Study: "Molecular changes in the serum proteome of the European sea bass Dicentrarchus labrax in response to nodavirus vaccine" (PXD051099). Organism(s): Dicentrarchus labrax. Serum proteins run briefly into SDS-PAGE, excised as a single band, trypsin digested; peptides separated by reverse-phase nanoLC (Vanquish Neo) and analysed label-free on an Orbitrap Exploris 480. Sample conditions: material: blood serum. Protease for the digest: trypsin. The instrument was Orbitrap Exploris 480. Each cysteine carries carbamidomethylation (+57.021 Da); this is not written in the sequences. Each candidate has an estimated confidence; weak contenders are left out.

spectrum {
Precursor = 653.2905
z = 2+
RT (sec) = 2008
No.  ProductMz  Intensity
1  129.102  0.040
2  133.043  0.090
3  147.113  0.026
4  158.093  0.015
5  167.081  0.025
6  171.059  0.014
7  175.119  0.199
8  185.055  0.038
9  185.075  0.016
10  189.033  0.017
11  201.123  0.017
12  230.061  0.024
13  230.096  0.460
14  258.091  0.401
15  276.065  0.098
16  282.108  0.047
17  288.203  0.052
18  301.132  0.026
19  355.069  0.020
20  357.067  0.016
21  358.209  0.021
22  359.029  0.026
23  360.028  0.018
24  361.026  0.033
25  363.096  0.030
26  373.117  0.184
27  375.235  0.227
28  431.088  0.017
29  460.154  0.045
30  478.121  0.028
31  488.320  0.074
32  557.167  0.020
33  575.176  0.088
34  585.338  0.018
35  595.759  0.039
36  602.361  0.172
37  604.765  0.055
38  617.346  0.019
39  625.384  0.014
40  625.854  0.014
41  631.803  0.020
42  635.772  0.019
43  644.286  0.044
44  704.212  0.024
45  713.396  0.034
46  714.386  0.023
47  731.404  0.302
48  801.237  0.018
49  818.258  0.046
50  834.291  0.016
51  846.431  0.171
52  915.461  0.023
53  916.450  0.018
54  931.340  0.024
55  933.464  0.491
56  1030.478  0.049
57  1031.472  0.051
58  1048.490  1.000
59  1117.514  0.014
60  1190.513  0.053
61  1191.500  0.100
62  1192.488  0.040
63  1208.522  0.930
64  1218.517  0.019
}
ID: PCDSDENISIR
Estimated confidence: high
PTMs: only the fixed ones | Formula: C51H84N16O22S | Monoisotopic mass: 1304.5667 Da | Mass error: -0.2 ppm | Matched intensity: 90% | Backbone bonds with an ion: 10 of 10 | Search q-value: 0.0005 | Precursor neutral mass: 1304.566 Da | Peptide ends: one end was not made by the enzyme | Order taken from the database: none
Fragment ions:
133.043  immonium C(cam)
158.093  y1-NH3
175.119  y1
201.123  int(IS)
230.096  a2
258.091  b2
276.065  int(CD)
288.203  y2
358.209  y3-NH3
363.096  int(CDS)
373.117  b3
375.235  y3
460.154  b4
478.121  int(CDSD)
488.320  y4
557.167  b5-H2O
575.176  b5
585.338  y5-NH3
595.759  y10-H2O++
602.361  y5
604.765  y10++
644.286  parent-H2O++
704.212  b6
713.396  y6-H2O
731.404  y6
801.237  b7-NH3
818.258  b7
846.431  y7
915.461  y8-H2O
931.340  b8
933.464  y8
1030.478  y9-H2O
1031.472  y9-NH3
1048.490  y9
1190.513  y10-H2O
1191.500  y10-NH3
1208.522  y10